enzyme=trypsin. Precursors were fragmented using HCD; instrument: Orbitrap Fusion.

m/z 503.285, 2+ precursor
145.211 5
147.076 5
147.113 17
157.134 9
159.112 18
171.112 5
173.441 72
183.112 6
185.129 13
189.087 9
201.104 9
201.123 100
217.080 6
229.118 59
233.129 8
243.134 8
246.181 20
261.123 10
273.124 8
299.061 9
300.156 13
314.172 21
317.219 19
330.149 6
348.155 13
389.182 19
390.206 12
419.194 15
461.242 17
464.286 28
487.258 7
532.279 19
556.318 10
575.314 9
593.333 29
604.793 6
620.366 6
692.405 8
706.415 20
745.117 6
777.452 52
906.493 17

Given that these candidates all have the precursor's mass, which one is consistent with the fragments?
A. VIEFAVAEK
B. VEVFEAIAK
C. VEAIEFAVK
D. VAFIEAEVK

VEAIEFAVK, option C.

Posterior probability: 0.99
Assigned peaks: 201.123 a2+, 229.118 b2+, 777.452 y7+, 593.333 y5+, 464.286 y4+, 314.172 internal EAI, 246.181 y2+, 706.415 y6+, 317.219 y3+, 906.493 y8+, 461.242 internal AIEF, 147.113 y1+, 300.156 b3+, 185.129 internal AI, 348.155 internal EFA, 575.314 y5-H2O+, 157.134 internal AI-CO, 243.134 internal IE, 171.112 internal AV